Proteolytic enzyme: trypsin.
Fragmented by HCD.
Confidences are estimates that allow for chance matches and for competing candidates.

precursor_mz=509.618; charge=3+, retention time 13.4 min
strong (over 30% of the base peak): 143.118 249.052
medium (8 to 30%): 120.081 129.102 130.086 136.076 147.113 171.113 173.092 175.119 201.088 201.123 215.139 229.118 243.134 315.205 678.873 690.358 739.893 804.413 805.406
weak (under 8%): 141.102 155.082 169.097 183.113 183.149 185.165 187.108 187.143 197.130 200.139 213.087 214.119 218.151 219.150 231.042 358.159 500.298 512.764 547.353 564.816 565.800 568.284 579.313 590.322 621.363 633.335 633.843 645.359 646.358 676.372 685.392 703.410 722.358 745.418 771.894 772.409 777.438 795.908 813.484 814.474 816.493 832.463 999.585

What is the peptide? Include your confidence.
AVDLESVKEQLPAK (confident)

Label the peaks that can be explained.
y1 147.11
y2 218.15
y3 315.21
y6 685.39
y7 813.48
y9 999.59
y9²⁺ 500.30
y10²⁺ 564.82
y11²⁺ 621.36
y12²⁺ 678.87
b2 171.11
y1-H2O 129.10
y1-NH3 130.09
y2-H2O 200.14
y2-NH3 201.12
b12-H2O²⁺ 646.36
a2 143.12
DLE internal 358.16

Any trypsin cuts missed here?
1 altogether: after K8.